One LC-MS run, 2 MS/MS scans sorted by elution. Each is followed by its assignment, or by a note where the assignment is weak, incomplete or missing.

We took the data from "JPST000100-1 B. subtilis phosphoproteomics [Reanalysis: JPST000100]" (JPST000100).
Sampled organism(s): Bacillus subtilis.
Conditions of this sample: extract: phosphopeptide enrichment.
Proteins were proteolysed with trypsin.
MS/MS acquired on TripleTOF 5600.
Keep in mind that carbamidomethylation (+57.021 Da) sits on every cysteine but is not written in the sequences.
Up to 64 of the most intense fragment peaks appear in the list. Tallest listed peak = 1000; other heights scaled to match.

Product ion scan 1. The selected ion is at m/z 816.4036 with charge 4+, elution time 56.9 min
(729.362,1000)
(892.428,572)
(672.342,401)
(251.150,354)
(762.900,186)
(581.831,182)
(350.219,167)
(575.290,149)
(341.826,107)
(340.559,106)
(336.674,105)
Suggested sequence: IHVKPTQMIGGYAQLSYGFNYYGPTGNQR at M+2
Probability: 70%
Other possibilities: IHVKPTQMIGGYAQLSYGFN[Deamidated]YYGPTGNQR at M+1 [20%]
A deamidated peptide is hard to tell from a heavier isotope of the unmodified one.
Measured neutral mass: 3261.585 Da (M+2 peak)
Explained peaks (first sequence):
(729.362,1000) = y7
(892.428,572) = y8
(672.342,401) = y6
(251.150,354) = b2
(762.900,186) = b14++
(581.831,182) = ?
(350.219,167) = b3
(575.290,149) = y5
(341.826,107) = ?
(340.559,106) = ?
(336.674,105) = y6++

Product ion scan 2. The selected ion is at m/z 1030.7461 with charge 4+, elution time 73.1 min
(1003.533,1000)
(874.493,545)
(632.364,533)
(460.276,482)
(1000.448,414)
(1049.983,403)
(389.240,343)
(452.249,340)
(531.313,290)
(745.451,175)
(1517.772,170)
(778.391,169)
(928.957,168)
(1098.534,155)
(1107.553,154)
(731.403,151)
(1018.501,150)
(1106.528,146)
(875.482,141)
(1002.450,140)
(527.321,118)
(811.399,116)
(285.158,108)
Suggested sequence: SFSENVKQRFEAM[Oxidation]NWEVLYVEDGNNIEELTAAIEK at M+1
Probability: 55%
Other possibilities: SFSENVKQRFEAM[Oxidation]NWEVLYVEDGN[Deamidated]NIEELTAAIEK [20%]; SFSENVKQRFEAM[Oxidation]NWEVLYVEDGNN[Deamidated]IEELTAAIEK [15%]
A deamidated peptide is hard to tell from a heavier isotope of the unmodified one.
Measured neutral mass: 4118.955 Da (M+1 peak)
Explained peaks (first sequence):
(1003.533,1000) = y9
(874.493,545) = y8
(632.364,533) = y6
(460.276,482) = y4
(1000.448,414) = b16++
(1049.983,403) = b17++
(389.240,343) = y3
(452.249,340) = ?
(531.313,290) = y5
(745.451,175) = y7
(1517.772,170) = ?
(778.391,169) = ?
(928.957,168) = ?
(1098.534,155) = ?
(1107.553,154) = ?
(731.403,151) = ?
(1018.501,150) = ?
(1106.528,146) = b18++
(875.482,141) = ?
(1002.450,140) = ?
(527.321,118) = ?
(811.399,116) = ?
(285.158,108) = ?